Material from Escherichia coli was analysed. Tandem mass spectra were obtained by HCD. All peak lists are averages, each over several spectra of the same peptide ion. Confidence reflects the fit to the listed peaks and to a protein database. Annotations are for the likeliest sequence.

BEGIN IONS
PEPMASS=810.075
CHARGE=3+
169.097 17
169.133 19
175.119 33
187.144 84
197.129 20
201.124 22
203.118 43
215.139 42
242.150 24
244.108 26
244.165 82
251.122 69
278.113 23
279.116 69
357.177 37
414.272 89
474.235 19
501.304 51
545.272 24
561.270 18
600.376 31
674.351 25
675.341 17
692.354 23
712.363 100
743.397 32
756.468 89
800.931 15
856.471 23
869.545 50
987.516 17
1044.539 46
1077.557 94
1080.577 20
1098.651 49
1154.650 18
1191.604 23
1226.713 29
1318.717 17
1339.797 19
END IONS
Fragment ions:
* 244.165 = y2+ +PK
* 743.397 = y6+
* 856.471 = y7+ +I
* 987.516 = y8+ +M
* 1044.539 = y9+ +G
* 1191.604 = y10+ +F
* 215.139 = b2+ +TI
* 692.354 = b6+
* 197.129 = b2-H2O+
* 561.270 = b5-H2O+
* 674.351 = b6-H2O+
* 675.341 = b6-NH3+
* 187.144 = a2+
Assignment: TISYNLPVYN[+0.9840]AFGMIEQEIPK (prob. 90%)
Theoretical neutral mass: 2427.2032 Da | Share of listed intensity explained: 29% | Stretches of unproven order: T1-I2, S3-L6, P7-A11, E16-I19, P20-K21